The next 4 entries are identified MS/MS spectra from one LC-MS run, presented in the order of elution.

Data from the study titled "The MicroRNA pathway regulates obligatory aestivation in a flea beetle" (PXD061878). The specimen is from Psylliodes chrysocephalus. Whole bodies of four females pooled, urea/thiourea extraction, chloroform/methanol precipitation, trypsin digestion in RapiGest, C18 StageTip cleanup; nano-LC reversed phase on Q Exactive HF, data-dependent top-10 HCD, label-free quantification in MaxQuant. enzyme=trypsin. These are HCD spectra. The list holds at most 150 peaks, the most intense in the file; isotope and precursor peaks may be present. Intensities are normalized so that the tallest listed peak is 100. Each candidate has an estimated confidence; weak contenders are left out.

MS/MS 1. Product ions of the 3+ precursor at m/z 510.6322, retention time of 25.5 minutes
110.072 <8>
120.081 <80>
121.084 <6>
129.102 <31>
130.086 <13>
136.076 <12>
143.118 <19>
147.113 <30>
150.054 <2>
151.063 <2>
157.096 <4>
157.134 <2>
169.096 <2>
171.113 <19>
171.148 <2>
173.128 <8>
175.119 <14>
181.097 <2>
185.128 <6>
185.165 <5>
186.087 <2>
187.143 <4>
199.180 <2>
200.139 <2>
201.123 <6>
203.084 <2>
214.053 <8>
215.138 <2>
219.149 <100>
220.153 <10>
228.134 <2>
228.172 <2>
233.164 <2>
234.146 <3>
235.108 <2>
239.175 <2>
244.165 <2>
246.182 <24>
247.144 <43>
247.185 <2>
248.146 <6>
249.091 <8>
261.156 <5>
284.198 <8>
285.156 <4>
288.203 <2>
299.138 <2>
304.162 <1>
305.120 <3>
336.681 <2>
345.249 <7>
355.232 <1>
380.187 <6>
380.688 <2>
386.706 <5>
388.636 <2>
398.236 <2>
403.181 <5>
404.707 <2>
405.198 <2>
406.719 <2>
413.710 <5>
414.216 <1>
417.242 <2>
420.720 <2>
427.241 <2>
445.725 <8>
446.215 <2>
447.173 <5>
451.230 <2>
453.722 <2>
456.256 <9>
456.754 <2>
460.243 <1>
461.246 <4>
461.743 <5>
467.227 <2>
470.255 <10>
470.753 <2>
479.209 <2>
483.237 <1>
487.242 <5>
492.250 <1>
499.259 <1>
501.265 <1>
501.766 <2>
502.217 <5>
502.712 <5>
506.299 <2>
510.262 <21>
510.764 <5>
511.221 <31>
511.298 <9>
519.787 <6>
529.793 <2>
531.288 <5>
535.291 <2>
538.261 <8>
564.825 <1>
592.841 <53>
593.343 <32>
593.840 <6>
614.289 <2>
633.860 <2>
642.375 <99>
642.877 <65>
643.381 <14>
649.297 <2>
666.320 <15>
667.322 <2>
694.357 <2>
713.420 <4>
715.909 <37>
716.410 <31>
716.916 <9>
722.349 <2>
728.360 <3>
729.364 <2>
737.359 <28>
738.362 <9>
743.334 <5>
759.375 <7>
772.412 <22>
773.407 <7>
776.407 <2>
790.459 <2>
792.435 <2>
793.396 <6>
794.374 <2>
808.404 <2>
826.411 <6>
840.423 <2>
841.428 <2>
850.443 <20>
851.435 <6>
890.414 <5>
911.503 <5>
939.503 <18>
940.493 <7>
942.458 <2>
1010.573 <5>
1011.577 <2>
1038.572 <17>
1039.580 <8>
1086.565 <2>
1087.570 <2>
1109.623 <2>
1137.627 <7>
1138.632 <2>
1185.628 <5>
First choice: VFVGNRPTNSIVVK (90%)
Formula: C69H116N20O19; Neutral mass: 1528.875 Da; Order not fixed by the main ion series: G4-I11
Fragment assignments:
147.113: y1 +K
246.182: y2 +V
345.249: y3 +V
173.128: y3++
592.841: y11++
642.375: y12++ +V
715.909: y13++ +F
247.144: b2 +VF
1185.628: b11
129.102: y1-H2O
130.086: y1-NH3
228.172: y2-H2O
427.241: b8-H2O++
219.149: a2
157.096: internal-VG
201.123: internal-SI
120.081: imm F
121.084: imm F isotope
220.153: a2 isotope
247.185: y2 isotope
248.146: b2 isotope
593.343: y11++ isotope
593.840: y11++ 2nd isotope
642.877: y12++ isotope
643.381: y12++ 2nd isotope
716.410: y13++ isotope
716.916: y13++ 2nd isotope
Likely also present: AVIAQSFER/2 at m/z 510.78, with b2 171.113, y1 175.119, b3 284.198, y2 304.162, b4 355.232, y3 451.230, y4 538.261, y5 666.320, y6 737.359, y7 850.443

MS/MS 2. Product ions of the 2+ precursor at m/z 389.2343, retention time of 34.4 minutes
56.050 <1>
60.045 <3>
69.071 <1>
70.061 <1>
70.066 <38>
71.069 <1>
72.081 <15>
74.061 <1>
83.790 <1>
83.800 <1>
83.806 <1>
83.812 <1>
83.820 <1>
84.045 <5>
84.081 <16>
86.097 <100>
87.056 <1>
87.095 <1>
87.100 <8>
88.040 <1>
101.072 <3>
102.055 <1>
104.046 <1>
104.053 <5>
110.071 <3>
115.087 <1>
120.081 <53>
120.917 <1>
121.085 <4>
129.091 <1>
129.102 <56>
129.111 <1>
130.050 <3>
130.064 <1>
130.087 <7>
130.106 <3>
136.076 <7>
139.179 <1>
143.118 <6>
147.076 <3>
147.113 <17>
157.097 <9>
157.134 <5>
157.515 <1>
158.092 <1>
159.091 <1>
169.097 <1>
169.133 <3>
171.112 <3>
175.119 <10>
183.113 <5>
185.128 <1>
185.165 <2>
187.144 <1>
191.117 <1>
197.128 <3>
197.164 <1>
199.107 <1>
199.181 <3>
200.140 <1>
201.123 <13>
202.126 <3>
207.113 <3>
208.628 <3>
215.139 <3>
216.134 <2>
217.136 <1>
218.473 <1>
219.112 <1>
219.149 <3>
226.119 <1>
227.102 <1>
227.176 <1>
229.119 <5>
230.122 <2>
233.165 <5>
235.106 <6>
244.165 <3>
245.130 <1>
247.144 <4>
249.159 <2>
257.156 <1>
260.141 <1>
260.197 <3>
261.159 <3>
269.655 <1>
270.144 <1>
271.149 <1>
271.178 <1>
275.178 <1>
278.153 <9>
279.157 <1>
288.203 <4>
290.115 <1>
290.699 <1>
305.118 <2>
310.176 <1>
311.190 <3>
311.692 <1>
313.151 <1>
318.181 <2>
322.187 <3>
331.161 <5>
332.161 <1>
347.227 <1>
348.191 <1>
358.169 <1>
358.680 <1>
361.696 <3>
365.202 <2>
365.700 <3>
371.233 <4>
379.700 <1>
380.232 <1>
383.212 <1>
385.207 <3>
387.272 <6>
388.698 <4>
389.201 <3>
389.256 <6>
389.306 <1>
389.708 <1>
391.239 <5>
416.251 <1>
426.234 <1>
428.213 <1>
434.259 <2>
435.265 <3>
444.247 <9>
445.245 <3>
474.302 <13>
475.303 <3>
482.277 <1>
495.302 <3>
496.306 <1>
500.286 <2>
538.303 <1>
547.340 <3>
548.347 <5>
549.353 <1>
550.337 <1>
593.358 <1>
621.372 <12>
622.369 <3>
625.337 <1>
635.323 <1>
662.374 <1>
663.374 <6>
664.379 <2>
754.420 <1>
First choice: GVFSVIR (90%)
Formula: C36H60N10O9; Neutral mass: 776.454 Da; Order not fixed by the main ion series: G1-V2
Fragment assignments:
175.119: y1 +R
288.203: y2 +I
387.272: y3 +V
474.302: y4 +S
621.372: y5 +F
311.190: y5++
157.097: b2 +GV
158.092: y1-NH3
271.178: y2-NH3
129.102: a2
380.232: p-H2O++
207.113: internal-FS-CO
219.149: internal-VF-CO
235.106: internal-FS
247.144: internal-VF
60.045: imm S
72.081: imm V
86.097: imm L/I
120.081: imm F
87.100: imm L/I isotope
121.085: imm F isotope
311.692: y5++ isotope
475.303: y4 isotope
Likely also present: SKDLPSFLMK/3 at m/z 389.21, with y1 147.113, b2 216.134, y2 278.153, b3 331.161, y3 391.239, b4 444.247, y4 538.303, y5 625.337

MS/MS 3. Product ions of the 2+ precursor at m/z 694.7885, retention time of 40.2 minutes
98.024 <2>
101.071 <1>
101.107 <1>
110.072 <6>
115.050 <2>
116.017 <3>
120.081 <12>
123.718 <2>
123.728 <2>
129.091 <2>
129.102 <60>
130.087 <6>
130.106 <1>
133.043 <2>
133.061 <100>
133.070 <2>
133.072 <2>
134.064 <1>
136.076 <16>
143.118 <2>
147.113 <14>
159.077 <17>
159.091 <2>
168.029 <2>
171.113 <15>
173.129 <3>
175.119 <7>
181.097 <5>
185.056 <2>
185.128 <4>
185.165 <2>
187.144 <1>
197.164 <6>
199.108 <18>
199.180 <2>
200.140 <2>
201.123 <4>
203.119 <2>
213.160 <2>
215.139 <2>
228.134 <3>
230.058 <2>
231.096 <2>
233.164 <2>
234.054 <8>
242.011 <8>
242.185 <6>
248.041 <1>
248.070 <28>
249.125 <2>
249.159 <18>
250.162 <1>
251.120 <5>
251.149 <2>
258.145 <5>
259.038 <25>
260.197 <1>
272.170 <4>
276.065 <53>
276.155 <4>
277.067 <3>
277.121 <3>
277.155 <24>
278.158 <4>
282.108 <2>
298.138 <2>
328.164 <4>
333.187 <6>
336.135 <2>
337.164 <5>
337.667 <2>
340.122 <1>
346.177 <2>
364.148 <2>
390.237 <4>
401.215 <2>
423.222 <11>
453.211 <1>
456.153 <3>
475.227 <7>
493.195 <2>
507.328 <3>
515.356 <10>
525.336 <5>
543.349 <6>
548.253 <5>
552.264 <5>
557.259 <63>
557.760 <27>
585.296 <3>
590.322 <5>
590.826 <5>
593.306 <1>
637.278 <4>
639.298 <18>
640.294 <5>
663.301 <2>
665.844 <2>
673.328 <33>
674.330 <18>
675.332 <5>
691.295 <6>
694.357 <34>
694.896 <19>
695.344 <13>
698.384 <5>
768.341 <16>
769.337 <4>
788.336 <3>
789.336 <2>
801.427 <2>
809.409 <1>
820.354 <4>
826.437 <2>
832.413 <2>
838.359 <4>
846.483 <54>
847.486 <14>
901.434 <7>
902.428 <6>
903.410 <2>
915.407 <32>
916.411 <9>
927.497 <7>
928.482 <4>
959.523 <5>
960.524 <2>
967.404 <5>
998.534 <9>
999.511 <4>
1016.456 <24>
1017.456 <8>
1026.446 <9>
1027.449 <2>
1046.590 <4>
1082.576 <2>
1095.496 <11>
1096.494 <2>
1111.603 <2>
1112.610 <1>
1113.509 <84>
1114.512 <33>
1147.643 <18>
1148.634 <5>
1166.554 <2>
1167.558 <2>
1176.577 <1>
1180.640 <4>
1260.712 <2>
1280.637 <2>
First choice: DC(cam)PTFESEFEK (99%)
Formula: C60H85N13O23S; Neutral mass: 1387.562 Da; Order not fixed by the main ion series: none
Fragment assignments:
147.113: y1 +K
276.155: y2 +E
423.222: y3 +F
552.264: y4 +E
639.298: y5 +S
768.341: y6 +E
915.407: y7 +F
1016.456: y8 +T
1113.509: y9 +P
557.259: y9++
637.278: y10++ +C(cam)
276.065: b2 +DC(cam)
129.102: y1-H2O
130.087: y1-NH3
258.145: y2-H2O
1095.496: y9-H2O
548.253: y9-H2O++
456.153: b4-H2O
248.070: a2
328.164: internal-PTF-H2O
346.177: internal-PTF
364.148: internal-FES
493.195: internal-FESE
691.295: internal-PTFESE
101.107: imm K
120.081: imm F
133.043: imm C(cam)
130.106: y1-H2O isotope
277.067: b2 isotope
557.760: y9++ isotope
916.411: y7 isotope
1017.456: y8 isotope
1096.494: y9-H2O isotope
1114.512: y9 isotope

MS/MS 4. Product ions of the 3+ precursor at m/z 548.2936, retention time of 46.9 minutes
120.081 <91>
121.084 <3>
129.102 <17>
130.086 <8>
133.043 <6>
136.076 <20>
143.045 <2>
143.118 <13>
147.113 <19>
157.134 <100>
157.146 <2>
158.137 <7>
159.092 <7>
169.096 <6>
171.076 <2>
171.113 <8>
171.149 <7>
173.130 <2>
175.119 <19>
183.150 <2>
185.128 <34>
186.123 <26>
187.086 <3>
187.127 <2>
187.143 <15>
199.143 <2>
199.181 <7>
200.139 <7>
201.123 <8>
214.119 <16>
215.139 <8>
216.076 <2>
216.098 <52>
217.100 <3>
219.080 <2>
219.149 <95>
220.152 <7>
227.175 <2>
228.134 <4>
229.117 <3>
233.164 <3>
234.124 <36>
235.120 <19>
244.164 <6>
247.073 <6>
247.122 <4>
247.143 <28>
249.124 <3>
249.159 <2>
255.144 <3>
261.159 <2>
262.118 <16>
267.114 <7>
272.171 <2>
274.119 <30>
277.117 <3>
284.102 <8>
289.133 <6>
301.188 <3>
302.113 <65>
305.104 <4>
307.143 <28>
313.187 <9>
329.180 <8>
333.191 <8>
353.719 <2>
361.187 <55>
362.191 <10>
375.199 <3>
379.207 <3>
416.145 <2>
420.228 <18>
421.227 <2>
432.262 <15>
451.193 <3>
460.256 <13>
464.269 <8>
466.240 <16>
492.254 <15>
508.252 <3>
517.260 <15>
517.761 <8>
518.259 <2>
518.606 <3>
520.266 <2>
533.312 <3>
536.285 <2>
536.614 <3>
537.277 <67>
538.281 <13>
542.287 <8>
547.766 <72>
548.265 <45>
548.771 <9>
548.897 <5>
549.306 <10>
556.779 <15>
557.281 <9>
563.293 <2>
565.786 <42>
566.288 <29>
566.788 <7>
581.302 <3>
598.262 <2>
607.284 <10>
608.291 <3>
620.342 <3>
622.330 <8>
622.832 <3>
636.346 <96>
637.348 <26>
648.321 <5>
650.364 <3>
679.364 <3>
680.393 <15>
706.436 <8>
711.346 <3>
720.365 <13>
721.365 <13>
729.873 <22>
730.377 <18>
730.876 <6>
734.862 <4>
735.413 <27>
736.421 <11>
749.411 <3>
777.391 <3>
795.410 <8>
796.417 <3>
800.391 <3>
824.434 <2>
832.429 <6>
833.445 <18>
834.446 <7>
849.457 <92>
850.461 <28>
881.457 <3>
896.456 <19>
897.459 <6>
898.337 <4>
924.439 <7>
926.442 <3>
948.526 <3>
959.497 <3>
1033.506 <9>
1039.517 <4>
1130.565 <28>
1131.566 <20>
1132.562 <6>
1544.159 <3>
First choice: ALTNLPHTDFILC(cam)K (99%)
Formula: C74H119N19O21S; Neutral mass: 1641.859 Da; Order not fixed by the main ion series: A1-L2, T3-N4, D9-F10
Fragment assignments:
147.113: y1 +K
307.143: y2 +C(cam)
420.228: y3 +L
533.312: y4 +I
795.410: y6 +DF
896.456: y7 +T
1033.506: y8 +H
517.260: y8++
1130.565: y9 +P
565.786: y9++
622.330: y10++ +L
729.873: y12++ +TN
185.128: b2 +AL
129.102: y1-H2O
130.086: y1-NH3
289.133: y2-H2O
777.391: y6-H2O
508.252: y8-H2O++
556.779: y9-H2O++
721.365: y12-NH3++
157.134: a2
542.287: p-H2O+++
329.180: internal-LTN
451.193: internal-PHTD
598.262: internal-PHTDF
711.346: internal-PHTDFI
120.081: imm F
133.043: imm C(cam)
121.084: imm F isotope
158.137: a2 isotope
421.227: y3 isotope
517.761: y8++ isotope
518.259: y8++ 2nd isotope
557.281: y9-H2O++ isotope
566.288: y9++ isotope
566.788: y9++ 2nd isotope
622.832: y10++ isotope
730.377: y12++ isotope
730.876: y12++ 2nd isotope
796.417: y6 isotope
897.459: y7 isotope
1131.566: y9 isotope
1132.562: y9 2nd isotope
Likely also present: FVNVVASFGR/2 at m/z 548.30, with y1 175.119, b2 247.143, b3 361.187, y3 379.207, b4 460.256, y4 466.240, y5 537.277, y6 636.346, y7 735.413, y8 849.457, y9 948.526